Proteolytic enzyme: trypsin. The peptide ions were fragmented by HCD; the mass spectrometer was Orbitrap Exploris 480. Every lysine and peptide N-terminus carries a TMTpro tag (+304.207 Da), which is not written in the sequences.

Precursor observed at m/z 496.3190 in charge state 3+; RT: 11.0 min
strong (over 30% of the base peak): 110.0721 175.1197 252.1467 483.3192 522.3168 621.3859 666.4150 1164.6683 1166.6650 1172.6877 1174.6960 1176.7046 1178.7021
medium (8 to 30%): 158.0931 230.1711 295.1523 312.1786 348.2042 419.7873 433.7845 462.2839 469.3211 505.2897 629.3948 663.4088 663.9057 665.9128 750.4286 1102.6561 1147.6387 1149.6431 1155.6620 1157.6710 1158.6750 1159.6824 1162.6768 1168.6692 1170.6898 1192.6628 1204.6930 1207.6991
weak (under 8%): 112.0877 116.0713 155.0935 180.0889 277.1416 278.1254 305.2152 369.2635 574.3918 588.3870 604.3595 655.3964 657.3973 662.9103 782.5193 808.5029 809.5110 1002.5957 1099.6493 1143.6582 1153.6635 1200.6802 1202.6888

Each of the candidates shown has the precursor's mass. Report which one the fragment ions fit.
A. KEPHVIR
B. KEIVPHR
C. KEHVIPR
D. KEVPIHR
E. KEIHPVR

Pick D, KEVPIHR.

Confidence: high, 99%
Peaks accounted for:
110.07,immonium H
112.09,immonium R-NH3
158.09,y1-NH3
175.12,y1
295.15,y2-NH3
305.22,cleaved tag
312.18,y2
348.20,internal PIH
369.26,b1 2+
433.78,b2 2+
483.32,b3 2+
505.29,y4-NH3
522.32,y4
588.39,b5 2+
604.36,y5-NH3
621.39,y5
750.43,y6